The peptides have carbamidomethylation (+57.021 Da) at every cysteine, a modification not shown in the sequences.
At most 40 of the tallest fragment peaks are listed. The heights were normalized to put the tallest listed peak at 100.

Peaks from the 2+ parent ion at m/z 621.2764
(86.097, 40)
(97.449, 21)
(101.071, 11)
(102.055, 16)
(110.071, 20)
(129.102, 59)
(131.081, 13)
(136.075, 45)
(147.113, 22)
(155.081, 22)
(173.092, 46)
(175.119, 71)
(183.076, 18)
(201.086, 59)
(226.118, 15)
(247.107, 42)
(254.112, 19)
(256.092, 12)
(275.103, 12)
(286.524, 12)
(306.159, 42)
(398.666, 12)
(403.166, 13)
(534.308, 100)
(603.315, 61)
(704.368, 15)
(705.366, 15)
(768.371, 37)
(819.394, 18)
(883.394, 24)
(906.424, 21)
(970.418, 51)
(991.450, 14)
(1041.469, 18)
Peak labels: 175.119 y1 +R; 534.308 y4 +PYV; 768.371 y6 +M[Oxidation]S; 883.394 y7 +D; 970.418 y8 +S; 1041.469 y9 +A; 201.086 b2 +EA; 603.315 y5-H2O; 704.368 y6-CH4SO; 819.394 y7-CH4SO; 183.076 b2-H2O; 254.112 b3-H2O; 102.055 a1; 173.092 a2; 136.075 Imm-Y
Suggested sequence: EAASDM[Oxidation]SPYVR
Estimated confidence: 99%
Molecular formula: C51H80N14O20S
Calculated monoisotopic mass: 1240.5394 Da
Precursor error: -0.9 ppm
Bond coverage: 6 of 10
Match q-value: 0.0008
From protein: AP-3 complex subunit beta-2 (Ap3b2, Q9JME5)
Protein's organism: Mus musculus
Stretches of unproven order: E1-A2, M6-S7, P8-V10

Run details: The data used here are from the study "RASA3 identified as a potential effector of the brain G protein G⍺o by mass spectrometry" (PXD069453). The sample derives from Mus musculus. Sample conditions: material: whole brain lysate immunoprecipitate; treatment: anti-Gαo IP, GTPγS; dose: 100 µM nucleotide; extract: gel plug in-gel tryptic digest. Proteolysis: trypsin. Note that the instrument was Q Exactive Plus.